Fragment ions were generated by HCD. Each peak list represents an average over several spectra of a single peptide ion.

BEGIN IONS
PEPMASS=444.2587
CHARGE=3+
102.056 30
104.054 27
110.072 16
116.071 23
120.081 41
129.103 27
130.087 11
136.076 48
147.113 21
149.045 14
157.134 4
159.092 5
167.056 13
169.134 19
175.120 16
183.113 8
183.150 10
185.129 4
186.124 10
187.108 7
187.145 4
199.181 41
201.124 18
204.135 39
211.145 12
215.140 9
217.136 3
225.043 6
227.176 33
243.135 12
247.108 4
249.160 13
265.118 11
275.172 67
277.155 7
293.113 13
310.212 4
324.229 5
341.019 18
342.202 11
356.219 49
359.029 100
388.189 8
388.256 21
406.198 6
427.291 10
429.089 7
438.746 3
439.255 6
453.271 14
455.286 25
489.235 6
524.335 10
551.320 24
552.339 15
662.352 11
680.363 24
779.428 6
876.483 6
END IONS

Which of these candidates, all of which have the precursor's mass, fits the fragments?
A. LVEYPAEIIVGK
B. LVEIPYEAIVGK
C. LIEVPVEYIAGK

C, sequence LIEVPVEYIAGK. Series b and y, matched ions: 3 for A, 8 for B and 13 for C.

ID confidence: 0.99
Matched peaks:
ion	m/z
immonium E	102.056
y1-H2O	129.103
y1-NH3	130.087
immonium Y	136.076
y1	147.113
internal-IA-CO	157.134
internal-IA	185.129
y2-H2O	186.124
y2-NH3	187.108
a2	199.181
y2	204.135
internal-IE-CO	215.140
b2	227.176
internal-IE	243.135
internal-YI-CO	249.160
internal-EY-CO	265.118
y3	275.172
internal-YI	277.155
internal-EY	293.113
internal-IEV	342.202
b3	356.219
internal-EYI-H2O	388.189
y4	388.256
internal-EYI	406.198
a4	427.291
y8^2	438.746
internal-IEVP	439.255
b4	455.286
internal-PVEY	489.235
y5	551.320
b5	552.339
y6-H2O	662.352
y6	680.363
y7	779.428
y8	876.483